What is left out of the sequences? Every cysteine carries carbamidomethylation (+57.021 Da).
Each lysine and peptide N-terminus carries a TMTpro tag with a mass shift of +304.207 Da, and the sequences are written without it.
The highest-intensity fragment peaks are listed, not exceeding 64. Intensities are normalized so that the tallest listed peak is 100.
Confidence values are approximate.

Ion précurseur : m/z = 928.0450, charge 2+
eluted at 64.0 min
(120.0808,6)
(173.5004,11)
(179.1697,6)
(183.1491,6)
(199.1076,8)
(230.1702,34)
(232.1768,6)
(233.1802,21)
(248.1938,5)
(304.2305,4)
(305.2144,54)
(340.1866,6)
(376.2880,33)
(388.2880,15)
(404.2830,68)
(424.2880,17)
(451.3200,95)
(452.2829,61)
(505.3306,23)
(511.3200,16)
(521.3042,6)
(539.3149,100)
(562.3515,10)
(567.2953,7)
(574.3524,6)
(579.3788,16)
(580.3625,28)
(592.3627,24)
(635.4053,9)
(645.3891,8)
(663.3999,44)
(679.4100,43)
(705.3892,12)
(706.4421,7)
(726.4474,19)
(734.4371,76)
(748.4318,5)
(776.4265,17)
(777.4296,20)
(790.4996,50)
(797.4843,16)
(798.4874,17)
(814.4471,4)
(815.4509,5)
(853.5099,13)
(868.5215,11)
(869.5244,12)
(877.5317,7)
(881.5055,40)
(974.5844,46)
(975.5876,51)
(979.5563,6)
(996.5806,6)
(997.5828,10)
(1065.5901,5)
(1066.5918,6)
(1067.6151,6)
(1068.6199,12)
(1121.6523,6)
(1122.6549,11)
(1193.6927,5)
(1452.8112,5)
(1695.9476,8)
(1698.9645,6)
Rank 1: VTSAAFPSPIEK
Match probability: 0.99
Modifications: only the fixed ones | Formula: C73[13C]14H141N15[15N]4O24 | Calculated mass: 1854.0748 Da | Mass error: +0.4 ppm | Bonds covered: 10 of 11 | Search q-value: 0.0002 | Neutral mass: 1854.075 Da | Order not shown by the fragments: P9-I10
Fragment assignments: 451.32 y(1) +K; 580.36 y(2) +E; 790.50 y(4) +PI; 877.53 y(5) +S; 974.58 y(6) +P; 1121.65 y(7) +F; 404.28 b(1) +V; 505.33 b(2) +T; 592.36 b(3) +S; 663.40 b(4) +A; 734.44 b(5) +A; 881.51 b(6) +F; 1065.59 b(8) +PS; 562.35 y(2)-H2O; 574.35 b(3)-H2O; 645.39 b(4)-H2O; 376.29 a(1); 635.41 a(4); 706.44 a(5); 853.51 a(6); 340.19 int(PIE); 120.08 Imm-F; 305.21 whole tag; 975.59 y(6) isotope; 1066.59 b(8) isotope

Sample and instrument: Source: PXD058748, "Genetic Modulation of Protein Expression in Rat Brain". Taxon: Rattus norvegicus. Sample conditions: material: whole brain. Enzyme: trypsin. The mass spectrometer used was Orbitrap Fusion, with HCD as the fragmentation method.